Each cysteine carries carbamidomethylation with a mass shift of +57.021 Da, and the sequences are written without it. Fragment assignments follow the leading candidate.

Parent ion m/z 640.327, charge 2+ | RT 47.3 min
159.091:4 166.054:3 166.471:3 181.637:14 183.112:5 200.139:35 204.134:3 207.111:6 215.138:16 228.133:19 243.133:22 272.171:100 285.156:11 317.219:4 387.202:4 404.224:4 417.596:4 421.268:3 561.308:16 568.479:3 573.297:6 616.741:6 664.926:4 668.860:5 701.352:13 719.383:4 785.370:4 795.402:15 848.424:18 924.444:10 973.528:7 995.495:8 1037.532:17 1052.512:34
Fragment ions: 272.171 (y2 +PR), 387.202 (y3 +D), 573.297 (y5 +SV), 701.352 (y6 +Q), 848.424 (y7 +F), 995.495 (y8 +F), 1052.512 (y9 +G), 228.133 (b2 +NL), 285.156 (b3 +G), 200.139 (a2)
Proposed sequence: NLGFFQSVDPR
Reliability: 99%
Chemical formula: C58H86N16O17
Share of listed intensity explained: 58%
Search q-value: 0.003
From protein: Protein CCC1 (CCC1, P47818)
Location: 89-99
Residues whose order the peaks leave open: N1-L2, S7-V8, P10-R11

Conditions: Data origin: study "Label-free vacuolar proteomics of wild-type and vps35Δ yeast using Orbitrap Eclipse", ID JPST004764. The sample is from Saccharomyces cerevisiae. Sample details: strain: BY4741; material: isolated vacuoles; genotype: wild type; time: stationary phase. Peptides were generated by digestion with trypsin. Fragmentation by HCD; spectra measured on Orbitrap Eclipse.